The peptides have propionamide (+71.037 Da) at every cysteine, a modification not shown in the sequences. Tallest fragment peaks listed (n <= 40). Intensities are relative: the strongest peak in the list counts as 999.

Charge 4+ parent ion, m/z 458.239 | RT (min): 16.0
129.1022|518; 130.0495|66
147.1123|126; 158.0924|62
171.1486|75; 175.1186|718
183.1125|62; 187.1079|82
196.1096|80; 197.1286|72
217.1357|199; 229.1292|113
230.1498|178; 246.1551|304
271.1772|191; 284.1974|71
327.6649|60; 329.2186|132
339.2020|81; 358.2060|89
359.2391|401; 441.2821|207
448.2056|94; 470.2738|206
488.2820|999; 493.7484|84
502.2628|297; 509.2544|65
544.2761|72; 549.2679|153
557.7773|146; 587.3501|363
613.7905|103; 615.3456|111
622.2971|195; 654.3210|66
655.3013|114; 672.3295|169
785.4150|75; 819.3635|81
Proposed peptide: TKVNKDGENQEVEIAR (confidence 0.99)
Theoretical neutral mass: 1828.9279 Da; Cleavages seen: 10 of 15; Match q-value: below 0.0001; Protein's organism: Bos taurus
Fragment annotation: 488.2820 = y4 | 175.1186 = y1 | 359.2391 = y3 | 587.3501 = y5 | 246.1551 = y2 | 470.2738 = y4-H2O | 622.2971 = b11²⁺ | 230.1498 = b2 | 549.2679 = b10-NH3²⁺ | 557.7773 = b10²⁺ | 329.2186 = b3 | 229.1292 = y2-NH3 | 613.7905 = b11-NH3²⁺ | 493.7484 = b9²⁺ | 544.2761 = y9²⁺ | 158.0924 = y1-NH3

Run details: Sample from Bos taurus. Sample details: strain: German Holstein; material: kidney cortex and medulla; medium: total mixed ration, 15% crude protein. Proteins were proteolysed with trypsin. Data were collected on Q Exactive HF.